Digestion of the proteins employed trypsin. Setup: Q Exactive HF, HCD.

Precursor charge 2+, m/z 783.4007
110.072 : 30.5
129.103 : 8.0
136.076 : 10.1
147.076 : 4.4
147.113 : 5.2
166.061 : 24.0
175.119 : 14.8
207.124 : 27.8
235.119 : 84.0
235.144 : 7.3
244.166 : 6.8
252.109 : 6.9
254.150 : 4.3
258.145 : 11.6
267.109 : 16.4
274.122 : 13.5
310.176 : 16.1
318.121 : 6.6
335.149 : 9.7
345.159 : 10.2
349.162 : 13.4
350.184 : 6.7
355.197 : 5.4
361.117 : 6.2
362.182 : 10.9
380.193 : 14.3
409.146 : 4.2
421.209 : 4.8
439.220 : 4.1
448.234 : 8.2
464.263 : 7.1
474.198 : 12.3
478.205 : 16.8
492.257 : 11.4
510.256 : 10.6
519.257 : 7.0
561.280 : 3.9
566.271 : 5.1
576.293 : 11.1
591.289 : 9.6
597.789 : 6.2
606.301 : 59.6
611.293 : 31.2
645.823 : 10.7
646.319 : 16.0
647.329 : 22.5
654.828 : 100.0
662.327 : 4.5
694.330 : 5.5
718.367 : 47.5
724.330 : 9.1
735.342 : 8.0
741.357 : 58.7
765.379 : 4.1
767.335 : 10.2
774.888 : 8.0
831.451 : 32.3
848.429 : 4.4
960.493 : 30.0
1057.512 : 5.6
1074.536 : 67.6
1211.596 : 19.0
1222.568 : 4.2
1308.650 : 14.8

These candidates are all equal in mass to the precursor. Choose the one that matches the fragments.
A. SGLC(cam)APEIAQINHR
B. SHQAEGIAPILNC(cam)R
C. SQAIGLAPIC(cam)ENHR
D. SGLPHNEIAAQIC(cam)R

Answer: D

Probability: 0.90
Fragment matches:
- 175.119: y1+
- 335.149: y2+
- 448.234: y3+
- 576.293: y4+
- 647.329: y5+
- 718.367: y6+
- 831.451: y7+
- 960.493: y8+
- 1074.536: y9+
- 1211.596: y10+
- 1308.650: y11+
- 654.828: y11++
- 258.145: b3+
- 355.197: b4+
- 492.257: b5+
- 606.301: b6+
- 735.342: b7+
- 848.429: b8+
- 318.121: y2-NH3+
- 1057.512: y9-NH3+
- 597.789: y10-NH3++
- 645.823: y11-H2O++
- 646.319: y11-NH3++
- 464.263: a5+
- 774.888: prec-NH3++
- 207.124: internal PH-CO
- 235.119: internal PH
- 252.109: internal HN
- 274.122: internal IC(cam)
- 349.162: internal PHN
- 478.205: internal PHNE
- 591.289: internal PHNEI
- 662.327: internal PHNEIA
- 110.072: imm(H)